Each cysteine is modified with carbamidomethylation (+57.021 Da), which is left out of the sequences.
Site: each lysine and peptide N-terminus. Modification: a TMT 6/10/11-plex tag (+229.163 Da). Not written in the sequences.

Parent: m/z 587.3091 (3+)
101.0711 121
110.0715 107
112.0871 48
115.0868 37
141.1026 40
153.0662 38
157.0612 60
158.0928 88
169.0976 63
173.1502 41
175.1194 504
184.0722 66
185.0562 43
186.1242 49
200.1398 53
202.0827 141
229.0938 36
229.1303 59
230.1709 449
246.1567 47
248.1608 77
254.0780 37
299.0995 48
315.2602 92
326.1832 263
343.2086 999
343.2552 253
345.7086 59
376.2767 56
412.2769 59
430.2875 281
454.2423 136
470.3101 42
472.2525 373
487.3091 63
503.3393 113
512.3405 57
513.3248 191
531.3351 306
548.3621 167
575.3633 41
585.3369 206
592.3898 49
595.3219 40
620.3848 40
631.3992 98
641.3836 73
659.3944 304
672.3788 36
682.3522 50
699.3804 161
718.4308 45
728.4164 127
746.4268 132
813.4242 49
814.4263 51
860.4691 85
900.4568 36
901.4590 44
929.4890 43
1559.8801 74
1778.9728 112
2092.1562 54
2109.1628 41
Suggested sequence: LSTQSNSNNIEPAR [0.99]
Precursor mass error: -0.5 ppm; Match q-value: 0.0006; Protein match: E3 ubiquitin-protein ligase TRIP12 (TRIP12, Q14669); Stretches of unproven order: none
Assigned peaks: 175.1194 is y1 | 246.1567 is y2 | 343.2086 is y3 | 472.2525 is y4 | 585.3369 is y5 | 699.3804 is y6 | 813.4242 is y7 | 900.4568 is y8 | 343.2552 is b1 | 430.2875 is b2 | 531.3351 is b3 | 659.3944 is b4 | 746.4268 is b5 | 860.4691 is b6 | 158.0928 is y1-NH3 | 229.1303 is y2-NH3 | 326.1832 is y3-NH3 | 454.2423 is y4-H2O | 682.3522 is y6-NH3 | 412.2769 is b2-H2O | 513.3248 is b3-H2O | 641.3836 is b4-H2O | 728.4164 is b5-H2O | 929.4890 is b7-H2O | 315.2602 is a1 | 503.3393 is a3 | 631.3992 is a4 | 718.4308 is a5 | 141.1026 is internal PA-CO | 169.0976 is internal PA | 184.0722 is internal SN-H2O | 202.0827 is internal SN | 229.0938 is internal NN | 101.0711 is immonium Q | 112.0871 is immonium R-NH3 | 230.1709 is intact tag | 814.4263 is y7 isotope

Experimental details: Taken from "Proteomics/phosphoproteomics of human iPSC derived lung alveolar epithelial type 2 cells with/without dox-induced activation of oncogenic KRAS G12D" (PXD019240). Sampled organism(s): Homo sapiens. Sample details: strain: iPSC line with NKX2-1 GFP and SFTPC tdTomato reporters; material: iPSC-derived alveolar epithelial type 2 cells; genotype: doxycycline-inducible KRAS G12D in AAVS1; extract: whole proteome; tmt mix: doxycycline vs vehicle. Protein cleavage by trypsin. Instrument used: Q Exactive HF-X. The peak lists were processed by MaxQuant, which moves fragments of known charge to their 1+ m/z.